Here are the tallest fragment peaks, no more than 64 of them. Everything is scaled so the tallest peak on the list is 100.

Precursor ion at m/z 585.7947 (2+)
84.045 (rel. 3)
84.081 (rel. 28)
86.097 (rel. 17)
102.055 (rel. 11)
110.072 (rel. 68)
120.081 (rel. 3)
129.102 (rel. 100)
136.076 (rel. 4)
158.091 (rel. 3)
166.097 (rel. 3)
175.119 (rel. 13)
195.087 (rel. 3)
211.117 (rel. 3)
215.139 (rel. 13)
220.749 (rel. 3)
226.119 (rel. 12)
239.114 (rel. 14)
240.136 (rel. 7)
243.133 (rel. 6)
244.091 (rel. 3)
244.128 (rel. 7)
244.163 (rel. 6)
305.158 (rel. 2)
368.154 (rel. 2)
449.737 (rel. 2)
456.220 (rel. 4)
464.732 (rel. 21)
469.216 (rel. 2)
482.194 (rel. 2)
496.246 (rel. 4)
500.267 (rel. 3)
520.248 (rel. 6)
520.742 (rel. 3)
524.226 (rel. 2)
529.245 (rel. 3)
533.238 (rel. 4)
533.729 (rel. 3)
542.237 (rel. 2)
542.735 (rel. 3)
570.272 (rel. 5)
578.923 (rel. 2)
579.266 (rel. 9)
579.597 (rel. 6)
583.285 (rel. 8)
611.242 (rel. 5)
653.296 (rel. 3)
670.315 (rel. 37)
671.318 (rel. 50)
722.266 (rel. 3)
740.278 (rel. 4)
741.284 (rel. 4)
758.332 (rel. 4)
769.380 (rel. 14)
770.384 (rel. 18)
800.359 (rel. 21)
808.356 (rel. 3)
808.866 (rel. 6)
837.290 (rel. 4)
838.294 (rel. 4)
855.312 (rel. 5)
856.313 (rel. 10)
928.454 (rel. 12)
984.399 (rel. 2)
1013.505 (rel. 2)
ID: LEKETTMYR, probability 99%
Elemental formula: C50H83N13O17S; Precursor mass error: -0.2 ppm; Intensity explained: 35%; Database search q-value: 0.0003; Protein: Alpha-taxilin (TXLNA, P40222); Protein positions: 425-433
Ions assigned:
175.119 → y1 +R
570.272 → y4 +TMY
671.318 → y5 +T
800.359 → y6 +E
928.454 → y7 +K
464.732 → y7^2+
529.245 → y8^2+ +E
243.133 → b2 +LE
500.267 → b4 +KE
158.091 → y1-NH3
456.220 → y7-NH3^2+
520.248 → y8-H2O^2+
520.742 → y8-NH3^2+
215.139 → a2
84.045 → imm(E-H2O)
84.081 → imm(K-NH3)
86.097 → imm(L/I)
102.055 → imm(E)
136.076 → imm(Y)
Further peaks fit a co-eluting peptide: HTENEEDKVSSSSFR (3+), giving b2 239.114, b3 368.154, y5 583.285, b5 611.242, y6 670.315, b6 740.278, y7 769.380, b7 855.312

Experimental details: organism=Homo sapiens. The sample: strain: HEK293; material: cell lysate; extract: GFP-Trap affinity pull-down. Digestion enzyme: trypsin. Instrument and fragmentation method: Q Exactive HF-X, HCD.